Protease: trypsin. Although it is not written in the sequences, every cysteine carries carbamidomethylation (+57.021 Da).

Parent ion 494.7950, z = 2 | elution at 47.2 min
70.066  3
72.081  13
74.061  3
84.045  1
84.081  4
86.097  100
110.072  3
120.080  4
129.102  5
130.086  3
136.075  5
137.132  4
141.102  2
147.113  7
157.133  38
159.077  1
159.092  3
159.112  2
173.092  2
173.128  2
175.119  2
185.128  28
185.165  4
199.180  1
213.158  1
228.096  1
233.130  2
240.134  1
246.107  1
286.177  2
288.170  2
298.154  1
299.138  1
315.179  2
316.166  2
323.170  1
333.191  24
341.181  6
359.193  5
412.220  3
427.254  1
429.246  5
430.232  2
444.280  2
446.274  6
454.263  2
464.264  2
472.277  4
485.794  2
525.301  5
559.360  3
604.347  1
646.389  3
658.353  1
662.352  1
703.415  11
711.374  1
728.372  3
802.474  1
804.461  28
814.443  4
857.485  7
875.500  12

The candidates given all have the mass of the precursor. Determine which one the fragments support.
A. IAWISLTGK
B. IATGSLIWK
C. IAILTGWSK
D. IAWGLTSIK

The answer is B. Matches among the b and y ions: 4 for A, 11 for B, 4 for C and 4 for D.

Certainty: 99%
Peak identities: 147.113 -> y1; 333.191 -> y2; 446.274 -> y3; 559.360 -> y4; 646.389 -> y5; 703.415 -> y6; 804.461 -> y7; 875.500 -> y8; 185.128 -> b2; 286.177 -> b3; 430.232 -> b5; 129.102 -> y1-H2O; 130.086 -> y1-NH3; 315.179 -> y2-H2O; 316.166 -> y2-NH3; 429.246 -> y3-NH3; 857.485 -> y8-H2O; 412.220 -> b5-H2O; 525.301 -> b6-H2O; 157.133 -> a2; 485.794 -> prec-H2O 2+; 159.077 -> TG internal; 173.092 -> AT internal; 228.096 -> TGS-H2O internal; 246.107 -> TGS internal; 359.193 -> TGSL internal; 74.061 -> immonium T; 84.081 -> immonium K-NH3; 86.097 -> immonium L/I; 159.092 -> immonium W